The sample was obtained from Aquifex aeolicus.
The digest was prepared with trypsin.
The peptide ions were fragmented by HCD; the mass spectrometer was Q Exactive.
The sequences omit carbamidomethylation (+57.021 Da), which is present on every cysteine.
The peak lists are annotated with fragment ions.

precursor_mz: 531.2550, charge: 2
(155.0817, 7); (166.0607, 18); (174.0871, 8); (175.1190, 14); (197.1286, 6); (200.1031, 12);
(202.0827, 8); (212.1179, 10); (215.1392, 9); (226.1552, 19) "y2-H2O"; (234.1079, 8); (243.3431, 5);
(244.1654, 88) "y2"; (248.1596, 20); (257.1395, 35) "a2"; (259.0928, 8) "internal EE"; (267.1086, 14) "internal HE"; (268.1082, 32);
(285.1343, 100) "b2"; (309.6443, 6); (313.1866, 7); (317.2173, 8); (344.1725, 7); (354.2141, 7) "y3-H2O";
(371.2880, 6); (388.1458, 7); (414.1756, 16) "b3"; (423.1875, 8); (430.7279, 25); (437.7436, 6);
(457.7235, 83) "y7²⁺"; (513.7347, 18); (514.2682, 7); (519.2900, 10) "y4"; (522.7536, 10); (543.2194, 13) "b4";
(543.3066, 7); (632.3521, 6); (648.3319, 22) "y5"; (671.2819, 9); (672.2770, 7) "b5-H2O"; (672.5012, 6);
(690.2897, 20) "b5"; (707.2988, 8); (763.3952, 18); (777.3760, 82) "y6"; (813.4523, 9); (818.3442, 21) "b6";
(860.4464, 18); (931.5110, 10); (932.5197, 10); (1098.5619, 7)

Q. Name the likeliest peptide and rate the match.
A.
1. FHEEFQPK, probability 99%

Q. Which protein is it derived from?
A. Diaminopimelate epimerase (dapF, O67693), residues 177 to 184.

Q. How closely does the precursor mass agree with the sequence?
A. The error is -2.2 ppm relative to the theoretical m/z of 531.2562.

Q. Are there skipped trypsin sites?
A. Missed sites: 0.

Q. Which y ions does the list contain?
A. y2, y4, y5, y6 and y7.